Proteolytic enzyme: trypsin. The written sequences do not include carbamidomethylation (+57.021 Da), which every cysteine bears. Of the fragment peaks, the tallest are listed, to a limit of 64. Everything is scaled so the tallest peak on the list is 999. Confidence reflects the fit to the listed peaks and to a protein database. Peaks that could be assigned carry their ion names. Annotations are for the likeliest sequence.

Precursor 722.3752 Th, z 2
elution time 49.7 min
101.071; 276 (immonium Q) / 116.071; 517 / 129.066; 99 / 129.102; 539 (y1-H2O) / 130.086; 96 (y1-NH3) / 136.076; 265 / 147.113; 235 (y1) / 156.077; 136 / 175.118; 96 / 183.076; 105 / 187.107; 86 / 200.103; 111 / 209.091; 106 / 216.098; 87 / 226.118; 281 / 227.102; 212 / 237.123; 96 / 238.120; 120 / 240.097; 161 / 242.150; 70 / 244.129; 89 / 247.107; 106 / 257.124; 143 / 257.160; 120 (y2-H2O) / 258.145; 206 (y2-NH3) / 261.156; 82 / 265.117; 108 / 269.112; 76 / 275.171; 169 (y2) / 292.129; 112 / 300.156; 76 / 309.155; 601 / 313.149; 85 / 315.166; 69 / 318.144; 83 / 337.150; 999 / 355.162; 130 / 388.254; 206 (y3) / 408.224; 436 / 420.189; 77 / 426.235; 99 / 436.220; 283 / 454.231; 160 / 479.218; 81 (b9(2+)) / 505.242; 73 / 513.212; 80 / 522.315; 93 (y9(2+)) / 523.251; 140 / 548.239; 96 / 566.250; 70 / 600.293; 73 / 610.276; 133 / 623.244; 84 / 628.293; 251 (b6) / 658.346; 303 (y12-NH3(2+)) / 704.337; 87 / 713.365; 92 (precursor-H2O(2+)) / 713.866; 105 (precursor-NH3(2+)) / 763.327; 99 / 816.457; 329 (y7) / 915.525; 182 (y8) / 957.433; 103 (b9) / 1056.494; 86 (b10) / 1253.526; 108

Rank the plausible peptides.
[Gln->pyro-Glu]-QSSDKVSNQVLQK
Conf.: high

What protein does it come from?
Dedicator of cytokinesis protein 8 (Dock8, Q8C147), residues 1345 to 1357.

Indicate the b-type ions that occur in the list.
b6, b9 and b10.